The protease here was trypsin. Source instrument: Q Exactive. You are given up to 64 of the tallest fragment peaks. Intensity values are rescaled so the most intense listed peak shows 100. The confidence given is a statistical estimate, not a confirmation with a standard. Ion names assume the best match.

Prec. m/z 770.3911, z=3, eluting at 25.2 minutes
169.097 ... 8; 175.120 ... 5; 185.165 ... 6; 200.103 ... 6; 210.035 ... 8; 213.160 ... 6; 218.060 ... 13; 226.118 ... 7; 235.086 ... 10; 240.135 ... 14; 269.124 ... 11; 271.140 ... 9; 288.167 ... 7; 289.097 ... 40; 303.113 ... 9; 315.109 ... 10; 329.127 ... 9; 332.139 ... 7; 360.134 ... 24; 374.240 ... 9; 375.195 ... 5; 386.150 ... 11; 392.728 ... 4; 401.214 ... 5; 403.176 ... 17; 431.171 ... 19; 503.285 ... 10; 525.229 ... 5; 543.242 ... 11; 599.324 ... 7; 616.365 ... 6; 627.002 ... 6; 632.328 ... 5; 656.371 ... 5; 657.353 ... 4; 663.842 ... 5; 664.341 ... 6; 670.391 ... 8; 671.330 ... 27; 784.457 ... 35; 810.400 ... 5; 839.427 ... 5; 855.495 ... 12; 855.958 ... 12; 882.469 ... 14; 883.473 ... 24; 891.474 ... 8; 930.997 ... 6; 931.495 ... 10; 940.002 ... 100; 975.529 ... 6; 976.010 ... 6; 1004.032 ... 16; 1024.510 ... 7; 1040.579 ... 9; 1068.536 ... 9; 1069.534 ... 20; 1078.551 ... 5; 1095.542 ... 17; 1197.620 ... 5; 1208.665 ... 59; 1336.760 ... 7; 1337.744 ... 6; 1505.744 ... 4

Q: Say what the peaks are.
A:
- y3+ +NIK, 374.240
- y4+ +E, 503.285
- y5+ +I, 616.365
- y7+ +PA, 784.457
- y7++, 392.728
- y8+ +A, 855.495
- y10+ +GQ, 1040.579
- y12+ +PA, 1208.665
- y13+ +K, 1336.760
- y17++, 855.958
- y18++ +A, 891.474
- y19++ +P, 940.002
- y20++ +A, 975.529
- y21++ +G, 1004.032
- b3+ +AAC[Carbamidomethyl], 303.113
- b4+ +G, 360.134
- b5+ +A, 431.171
- y18-H2O++, 882.469
- y19-H2O++, 930.997
- y19-NH3++, 931.495
- a4+, 332.139
- a5+, 403.176
- internal AP, 169.097
- internal QA, 200.103
- internal C[Carbamidomethyl]G, 218.060
- internal GAP, 226.118
- internal APA, 240.135
- internal AC[Carbamidomethyl]G, 289.097
- internal C[Carbamidomethyl]GAP, 386.150
- internal PAGSTE, 543.242

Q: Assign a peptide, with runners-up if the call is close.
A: AAC[Carbamidomethyl]GAPAGSTEKPAGQAPAIENIK, probability 99%

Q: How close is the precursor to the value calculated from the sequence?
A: Taking 770.3900 as the calculated m/z, the error equals +1.4 ppm.

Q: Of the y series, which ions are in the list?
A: y3, y4, y5, y7, y8, y10, y12, y13, y17, y18, y19, y20 and y21.

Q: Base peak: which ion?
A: Assignment for m/z 940.002: y19++, i.e. the last 19 residues (PAGSTEKPAGQAPAIENIK), charge 2+.